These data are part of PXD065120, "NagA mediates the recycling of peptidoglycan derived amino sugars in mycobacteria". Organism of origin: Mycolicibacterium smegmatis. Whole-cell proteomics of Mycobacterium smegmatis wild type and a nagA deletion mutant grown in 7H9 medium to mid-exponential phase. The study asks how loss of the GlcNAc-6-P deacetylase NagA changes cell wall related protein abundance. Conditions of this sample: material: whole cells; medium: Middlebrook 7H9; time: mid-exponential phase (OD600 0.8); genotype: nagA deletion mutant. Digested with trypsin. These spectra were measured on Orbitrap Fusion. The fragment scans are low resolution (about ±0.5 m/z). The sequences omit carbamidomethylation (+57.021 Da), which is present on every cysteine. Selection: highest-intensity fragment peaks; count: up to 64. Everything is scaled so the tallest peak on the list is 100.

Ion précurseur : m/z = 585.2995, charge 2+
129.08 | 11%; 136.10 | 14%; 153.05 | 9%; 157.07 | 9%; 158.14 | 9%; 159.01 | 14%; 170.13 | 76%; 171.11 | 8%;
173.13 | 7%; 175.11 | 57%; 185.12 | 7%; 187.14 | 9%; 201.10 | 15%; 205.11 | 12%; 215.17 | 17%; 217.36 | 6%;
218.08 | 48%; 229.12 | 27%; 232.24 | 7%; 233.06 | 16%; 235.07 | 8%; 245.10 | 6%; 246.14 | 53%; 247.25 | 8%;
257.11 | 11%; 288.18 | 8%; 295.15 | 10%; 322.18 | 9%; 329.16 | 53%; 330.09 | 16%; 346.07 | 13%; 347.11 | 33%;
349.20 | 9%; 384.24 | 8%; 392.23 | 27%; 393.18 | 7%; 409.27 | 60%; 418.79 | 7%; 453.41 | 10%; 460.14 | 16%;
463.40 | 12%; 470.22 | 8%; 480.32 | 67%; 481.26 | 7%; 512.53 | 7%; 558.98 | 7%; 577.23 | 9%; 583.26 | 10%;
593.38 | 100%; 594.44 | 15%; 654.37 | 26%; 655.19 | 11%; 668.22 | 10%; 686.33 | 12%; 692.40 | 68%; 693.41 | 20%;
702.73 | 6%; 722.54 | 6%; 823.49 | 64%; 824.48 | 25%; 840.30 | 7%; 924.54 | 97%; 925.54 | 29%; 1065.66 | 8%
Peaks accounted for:
  157.07 y1-H2O+
  158.14 y1-NH3+
  175.11 y1+
  218.08 a2+
  229.12 b2-NH3+
  246.14 b2+
  295.15 y2-NH3+
  329.16 b3-H2O+
  347.11 b3+
  392.23 y3-NH3+
  393.18 y3-NH3+ M+1
  409.27 y3+
  460.14 b4-H2O+
  480.32 y4+
  481.26 y4+ M+1
  577.23 b5+
  593.38 y5+
  594.44 y5+ M+1
  692.40 y6+
  693.41 y6+ M+1
  823.49 y7+
  824.48 y7+ M+1
  840.30 b8-H2O+
  924.54 y8+
  925.54 y8+ M+1
Rank 1: NMTMVLAPHR 99%
Calculated mass: 1168.5845 Da
Explained intensity: 67%
Backbone bonds with an ion: 7 of 9
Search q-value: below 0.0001